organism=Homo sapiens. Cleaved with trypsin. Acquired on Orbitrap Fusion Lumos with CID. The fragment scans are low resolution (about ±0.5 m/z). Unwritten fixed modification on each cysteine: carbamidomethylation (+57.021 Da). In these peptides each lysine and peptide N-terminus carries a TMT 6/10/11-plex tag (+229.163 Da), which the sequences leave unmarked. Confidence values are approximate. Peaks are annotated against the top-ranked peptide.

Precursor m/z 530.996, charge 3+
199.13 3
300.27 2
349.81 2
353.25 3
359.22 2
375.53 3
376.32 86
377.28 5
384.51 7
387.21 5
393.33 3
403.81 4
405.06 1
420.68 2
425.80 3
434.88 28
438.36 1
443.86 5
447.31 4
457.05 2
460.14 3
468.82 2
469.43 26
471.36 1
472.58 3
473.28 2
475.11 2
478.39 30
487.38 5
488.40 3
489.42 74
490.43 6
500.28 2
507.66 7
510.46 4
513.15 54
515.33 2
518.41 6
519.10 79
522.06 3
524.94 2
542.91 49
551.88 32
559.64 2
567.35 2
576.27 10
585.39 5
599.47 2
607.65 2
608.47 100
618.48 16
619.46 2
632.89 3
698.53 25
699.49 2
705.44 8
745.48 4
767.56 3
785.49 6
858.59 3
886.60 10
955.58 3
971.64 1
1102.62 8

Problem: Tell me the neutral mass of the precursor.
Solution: The neutral mass is 1589.966 Da, from (m/z − 1.00728) × 3.

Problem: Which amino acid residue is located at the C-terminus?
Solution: That is lysine (K).

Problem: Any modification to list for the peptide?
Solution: No reportable modification.

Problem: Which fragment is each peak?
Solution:
ion	m/z
y1	376.32
y2	489.42
y3	618.48
y4	705.44
y4²⁺	353.25
y5²⁺	403.81
y6²⁺	447.31
b1	359.22
b3	585.39
b4	698.53
b5	785.49
b5²⁺	393.33
b6	886.60
b6²⁺	443.86
b7²⁺	487.38
b8	1102.62
b8²⁺	551.88
b9²⁺	608.47
b5-H2O	767.56
b6-H2O²⁺	434.88
b7-H2O	955.58
b7-H2O²⁺	478.39
b8-H2O²⁺	542.91
b9-H2O²⁺	599.47
y1 iso1	377.28
y2 iso1	490.43
y3 iso1	619.46
b4 iso1	699.49

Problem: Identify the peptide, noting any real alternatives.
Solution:
- ELLISTSELK [99%]

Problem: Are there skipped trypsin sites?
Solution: No missed sites.

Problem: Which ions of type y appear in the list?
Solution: y1, y2, y3, y4, y5 and y6.